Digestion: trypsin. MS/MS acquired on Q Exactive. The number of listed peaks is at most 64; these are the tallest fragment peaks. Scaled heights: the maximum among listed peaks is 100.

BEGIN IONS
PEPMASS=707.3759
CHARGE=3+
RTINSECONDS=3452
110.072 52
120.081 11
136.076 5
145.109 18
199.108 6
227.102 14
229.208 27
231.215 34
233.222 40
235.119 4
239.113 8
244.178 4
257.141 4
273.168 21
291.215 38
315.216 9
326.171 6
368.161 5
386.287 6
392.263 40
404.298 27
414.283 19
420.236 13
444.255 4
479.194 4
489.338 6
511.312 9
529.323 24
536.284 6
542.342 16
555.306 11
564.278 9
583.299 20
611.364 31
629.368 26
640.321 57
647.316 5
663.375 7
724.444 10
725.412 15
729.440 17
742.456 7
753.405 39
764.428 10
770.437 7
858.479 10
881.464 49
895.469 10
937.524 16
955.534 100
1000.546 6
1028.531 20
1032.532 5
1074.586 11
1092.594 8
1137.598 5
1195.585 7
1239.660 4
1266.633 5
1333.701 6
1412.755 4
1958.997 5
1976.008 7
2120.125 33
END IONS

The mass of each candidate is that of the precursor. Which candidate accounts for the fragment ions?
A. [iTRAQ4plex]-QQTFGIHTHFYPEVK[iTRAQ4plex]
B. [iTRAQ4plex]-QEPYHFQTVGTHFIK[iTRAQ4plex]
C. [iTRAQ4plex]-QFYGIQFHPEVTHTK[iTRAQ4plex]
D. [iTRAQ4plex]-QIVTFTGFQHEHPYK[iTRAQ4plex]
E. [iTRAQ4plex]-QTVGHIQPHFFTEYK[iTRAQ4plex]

C, sequence [iTRAQ4plex]-QFYGIQFHPEVTHTK[iTRAQ4plex]. Ion matches (b and y): 2 for A, 3 for B, 15 for C, 2 for D and 2 for E.

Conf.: very strong
Fragment assignments: imm(H) = 110.072, imm(F) = 120.081, imm(Y) = 136.076, tag ion = 145.109, internal PE-CO = 199.108, internal PE = 227.102, internal HP = 235.119, internal TH = 239.113, b1 = 273.168, y1 = 291.215, internal PEV = 326.171, internal FYG = 368.161, y2 = 392.263, b2 = 420.236, y3-H2O = 511.312, y3 = 529.323, a3 = 555.306, internal PEVTH = 564.278, b3 = 583.299, b4 = 640.321, a5 = 725.412, y5 = 729.440, b5 = 753.405, y6 = 858.479, b6 = 881.464, y7-H2O = 937.524, y7 = 955.534, b7 = 1028.531, y8-H2O = 1074.586, y8 = 1092.594, y9 = 1239.660, prec = 2120.125
Further peaks fit a co-eluting peptide: [iTRAQ4plex]-VAVQSLVGANQDTHAYHMTSGDIK[iTRAQ4plex], charge 4, m/z 708.37; its peaks: b2 = 315.216, y2 = 404.298, b3 = 414.283, b4 = 542.342, y5 = 663.375, b6 = 742.456, y6 = 764.428, y7 = 895.469, y8 = 1032.532, y9 = 1195.585, y10 = 1266.633